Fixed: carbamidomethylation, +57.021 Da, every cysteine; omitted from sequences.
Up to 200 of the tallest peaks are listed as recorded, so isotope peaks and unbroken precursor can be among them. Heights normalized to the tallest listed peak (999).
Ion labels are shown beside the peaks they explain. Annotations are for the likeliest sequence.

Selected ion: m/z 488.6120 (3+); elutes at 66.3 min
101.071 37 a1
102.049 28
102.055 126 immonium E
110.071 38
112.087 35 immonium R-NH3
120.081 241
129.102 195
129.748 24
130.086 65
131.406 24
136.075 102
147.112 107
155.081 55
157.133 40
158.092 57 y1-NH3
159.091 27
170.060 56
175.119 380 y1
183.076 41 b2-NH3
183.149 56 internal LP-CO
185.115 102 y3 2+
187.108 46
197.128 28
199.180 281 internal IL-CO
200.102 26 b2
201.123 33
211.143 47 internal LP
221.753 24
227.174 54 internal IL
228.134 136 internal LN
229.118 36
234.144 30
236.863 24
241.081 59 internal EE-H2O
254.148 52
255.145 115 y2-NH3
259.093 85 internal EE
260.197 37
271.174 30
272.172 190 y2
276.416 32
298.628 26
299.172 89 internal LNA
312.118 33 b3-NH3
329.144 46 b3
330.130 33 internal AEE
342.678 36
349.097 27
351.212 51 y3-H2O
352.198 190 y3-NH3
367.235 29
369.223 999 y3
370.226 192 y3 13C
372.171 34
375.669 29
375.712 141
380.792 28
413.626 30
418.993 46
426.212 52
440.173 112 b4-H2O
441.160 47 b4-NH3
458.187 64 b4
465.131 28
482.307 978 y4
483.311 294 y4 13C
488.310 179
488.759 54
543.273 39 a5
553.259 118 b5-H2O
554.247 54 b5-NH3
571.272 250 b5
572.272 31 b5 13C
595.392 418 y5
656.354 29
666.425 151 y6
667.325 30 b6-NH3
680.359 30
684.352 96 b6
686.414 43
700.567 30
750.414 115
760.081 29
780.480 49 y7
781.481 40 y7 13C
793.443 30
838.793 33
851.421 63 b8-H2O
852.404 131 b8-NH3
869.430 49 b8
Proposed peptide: QAEEILNAILPPR
Certainty: 0.99
Runners-up: -
PTMs: none | Monoisotopic mass: 1462.8144 Da | Error: -0.1 ppm | Explained intensity: 73% | Bond coverage: 11 of 12 | Protein's organism: Homo sapiens | Order not shown by the fragments: Q1-A2

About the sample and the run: Sample: Homo sapiens. Sample conditions: material: ejaculated spermatozoa. The digestion used trypsin. Fragmented by HCD.